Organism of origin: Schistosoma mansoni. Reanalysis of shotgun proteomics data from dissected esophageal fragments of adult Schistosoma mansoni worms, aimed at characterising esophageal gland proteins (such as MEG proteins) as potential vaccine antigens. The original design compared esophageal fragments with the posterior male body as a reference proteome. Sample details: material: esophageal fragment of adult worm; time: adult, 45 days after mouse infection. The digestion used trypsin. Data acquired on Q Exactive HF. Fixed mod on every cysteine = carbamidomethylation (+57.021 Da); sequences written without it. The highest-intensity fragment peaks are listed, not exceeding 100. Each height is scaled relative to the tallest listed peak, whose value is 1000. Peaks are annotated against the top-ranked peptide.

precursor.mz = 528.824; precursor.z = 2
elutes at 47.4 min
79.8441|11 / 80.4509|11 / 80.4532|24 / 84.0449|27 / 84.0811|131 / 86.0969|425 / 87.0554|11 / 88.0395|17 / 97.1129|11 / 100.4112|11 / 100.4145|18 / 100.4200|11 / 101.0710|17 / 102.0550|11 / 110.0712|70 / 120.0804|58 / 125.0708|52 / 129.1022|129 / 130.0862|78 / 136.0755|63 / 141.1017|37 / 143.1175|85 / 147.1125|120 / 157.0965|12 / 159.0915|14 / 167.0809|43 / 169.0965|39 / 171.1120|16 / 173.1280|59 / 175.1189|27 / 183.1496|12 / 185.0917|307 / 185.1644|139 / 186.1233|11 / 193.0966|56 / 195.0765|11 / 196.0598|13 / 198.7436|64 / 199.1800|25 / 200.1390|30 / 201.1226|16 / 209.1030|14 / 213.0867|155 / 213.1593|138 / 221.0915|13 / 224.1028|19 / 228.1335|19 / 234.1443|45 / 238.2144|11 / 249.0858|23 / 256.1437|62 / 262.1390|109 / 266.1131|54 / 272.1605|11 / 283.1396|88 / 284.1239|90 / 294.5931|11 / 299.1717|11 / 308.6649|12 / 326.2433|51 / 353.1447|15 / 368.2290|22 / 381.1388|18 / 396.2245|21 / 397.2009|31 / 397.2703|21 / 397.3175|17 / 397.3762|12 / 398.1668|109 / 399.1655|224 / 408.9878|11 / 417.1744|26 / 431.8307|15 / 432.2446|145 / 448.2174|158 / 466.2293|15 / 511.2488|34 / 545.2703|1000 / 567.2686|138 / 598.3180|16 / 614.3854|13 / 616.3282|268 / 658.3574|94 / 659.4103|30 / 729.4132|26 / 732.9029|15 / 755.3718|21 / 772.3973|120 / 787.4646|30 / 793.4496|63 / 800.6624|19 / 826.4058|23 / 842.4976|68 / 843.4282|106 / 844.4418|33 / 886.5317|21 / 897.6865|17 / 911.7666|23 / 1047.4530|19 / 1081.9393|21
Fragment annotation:
84.0449 imm(Q-NH3)
84.0811 imm(K-NH3)
86.0969 imm(L/I)
87.0554 imm(N)
101.0710 imm(Q)
129.1022 y1-H2O
130.0862 y1-NH3
143.1175 a2
147.1125 y1
171.1120 b2
234.1443 y2
659.4103 y6
787.4646 y7
886.5317 y8
Likeliest peptide: GLVQNVLVSK
Certainty: 90%
Formula: C47H85N13O14
Theoretical neutral mass: 1055.6339 Da
Bond coverage: 5 of 9
From protein: 3bp-1 related rhogap (A0A3Q0KN60)
Residues: 40-49
Stretches of unproven order: G1-L2, N5-V8
Looks chimeric with: DPANIPWDK (2+), giving b2 213.0867, y2 262.1390, b3 284.1239, b4 398.1668, y3 448.2174, b5 511.2488, y4 545.2703, y5 658.3574, y6 772.3973, y7 843.4282